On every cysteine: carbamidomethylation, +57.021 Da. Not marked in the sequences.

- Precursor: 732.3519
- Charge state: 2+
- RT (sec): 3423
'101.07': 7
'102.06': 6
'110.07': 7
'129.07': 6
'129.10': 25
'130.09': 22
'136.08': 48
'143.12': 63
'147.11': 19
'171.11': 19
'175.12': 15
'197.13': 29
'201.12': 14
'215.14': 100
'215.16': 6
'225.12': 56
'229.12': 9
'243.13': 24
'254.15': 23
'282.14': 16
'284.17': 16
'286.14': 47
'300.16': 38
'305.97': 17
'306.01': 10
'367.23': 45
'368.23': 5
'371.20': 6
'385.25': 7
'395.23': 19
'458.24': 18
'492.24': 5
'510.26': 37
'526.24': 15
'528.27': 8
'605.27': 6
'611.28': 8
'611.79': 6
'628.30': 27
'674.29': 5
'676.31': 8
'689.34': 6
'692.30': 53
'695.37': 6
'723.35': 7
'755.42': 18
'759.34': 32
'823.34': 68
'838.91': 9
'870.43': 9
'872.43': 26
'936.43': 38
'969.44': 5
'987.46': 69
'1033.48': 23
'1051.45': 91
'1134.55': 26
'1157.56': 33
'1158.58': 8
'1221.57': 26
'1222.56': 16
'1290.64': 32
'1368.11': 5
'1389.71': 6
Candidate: ELGIDLMSM[+15.9949]SSHK [0.90]
Molecular formula: C60H102N16O22S2 | Mass error: +6.6 ppm | Matched intensity: 73% | Backbone bonds with an ion: 11 of 12 | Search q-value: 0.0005 | Source protein: Cysteine desulfurase IscS (iscS2, Q18BE4) | Position in protein: 193-205 | Species: Clostridioides difficile | Order not shown by the fragments: E1-L2
Annotated peaks: 102.06 -> a1; 110.07 -> Imm-H; 129.10 -> y1-H2O; 130.09 -> y1-NH3; 143.12 -> LG-CO internal; 147.11 -> y1; 171.11 -> LG internal; 201.12 -> ID-CO internal; 215.14 -> a2; 225.12 -> b2-H2O; 229.12 -> ID internal; 243.13 -> b2; 282.14 -> b3-H2O; 284.17 -> y2; 286.14 -> GID internal; 300.16 -> b3; 371.20 -> y3; 395.23 -> b4-H2O; 458.24 -> y4; 510.26 -> b5-H2O; 526.24 -> y9++; 528.27 -> b5; 605.27 -> y5; 611.28 -> y11++; 628.30 -> y6-CH4SO; 674.29 -> y6-H2O; 692.30 -> y6; 723.35 -> p-H2O++; 759.34 -> y7-CH4SO; 823.34 -> y7; 872.43 -> y8-CH4SO; 936.43 -> y8; 987.46 -> y9-CH4SO; 1051.45 -> y9; 1157.56 -> y11-CH4SO; 1221.57 -> y11

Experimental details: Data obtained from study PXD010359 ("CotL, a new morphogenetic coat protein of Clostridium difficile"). The material is from Clostridioides difficile 630. The sample: strain: 630; material: spores; extract: total spore proteins, urea 8 M. Peptides were generated by digestion with trypsin. The spectra come from Q Exactive HF, and fragmentation was by HCD.